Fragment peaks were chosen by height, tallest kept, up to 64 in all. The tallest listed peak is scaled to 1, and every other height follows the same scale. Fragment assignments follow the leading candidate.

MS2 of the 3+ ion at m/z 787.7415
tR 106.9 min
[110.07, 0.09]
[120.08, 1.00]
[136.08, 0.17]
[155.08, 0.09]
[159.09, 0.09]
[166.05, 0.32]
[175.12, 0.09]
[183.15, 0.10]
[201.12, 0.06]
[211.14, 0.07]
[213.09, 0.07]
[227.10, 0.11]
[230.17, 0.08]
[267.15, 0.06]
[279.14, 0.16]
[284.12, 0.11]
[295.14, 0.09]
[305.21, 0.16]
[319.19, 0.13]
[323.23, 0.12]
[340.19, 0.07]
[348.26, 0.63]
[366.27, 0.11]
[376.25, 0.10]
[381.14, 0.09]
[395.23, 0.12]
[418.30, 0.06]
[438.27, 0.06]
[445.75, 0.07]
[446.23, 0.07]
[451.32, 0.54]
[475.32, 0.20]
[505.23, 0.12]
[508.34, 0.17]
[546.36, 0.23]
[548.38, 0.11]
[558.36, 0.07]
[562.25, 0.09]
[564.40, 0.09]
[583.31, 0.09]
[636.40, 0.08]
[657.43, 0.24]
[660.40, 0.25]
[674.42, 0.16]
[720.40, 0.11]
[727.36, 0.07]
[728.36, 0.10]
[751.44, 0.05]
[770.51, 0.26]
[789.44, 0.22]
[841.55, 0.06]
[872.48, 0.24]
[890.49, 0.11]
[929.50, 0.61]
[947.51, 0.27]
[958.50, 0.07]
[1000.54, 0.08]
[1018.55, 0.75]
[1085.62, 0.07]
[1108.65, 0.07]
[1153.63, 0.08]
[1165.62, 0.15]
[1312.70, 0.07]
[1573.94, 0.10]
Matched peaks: immonium F at 120.08, b8+ at 1018.55, a1+ at 348.26, b7-H2O+ at 929.50, y1+ at 166.05, b7+ at 947.51, b4+ at 660.40, b6-H2O+ at 872.48, b3+ at 546.36, b5+ at 789.44, b2+ at 475.32, intact tag at 305.21, y2+ at 279.14, b9+ at 1165.62, y4+ at 505.23, int PE at 227.10, b6+ at 890.49, int GPE at 284.12, b1+ at 376.25, y5+ at 562.25, int GP at 155.08, int FF at 295.14, b8-H2O+ at 1000.54, int PEI at 340.19, b10+ at 1312.70, int FF-CO at 267.15
Plausible peptides:
  [+304.2071]-AVANETGAFFFLINGPEIM[+15.9949] - 0.99
Chemical formula: C103[13C]7H166N22[15N]2O31S
Precursor mass error: -0.9 ppm
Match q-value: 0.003
Source protein: Transitional endoplasmic reticulum ATPase (Vcp, P46462)
Position in protein: 257-275
Observed mass: 2360.203 Da
Specificity: one end was not made by the enzyme
Order not fixed by the main ion series: F11-N14, P16-E17

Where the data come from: organism=Rattus norvegicus. Sample conditions: material: hippocampus; time: aged (70 weeks old at start); tmt mix: ethanol gavage and water gavage rats; fraction: 9. For digestion, trypsin was used. The spectra were recorded on Q Exactive HF.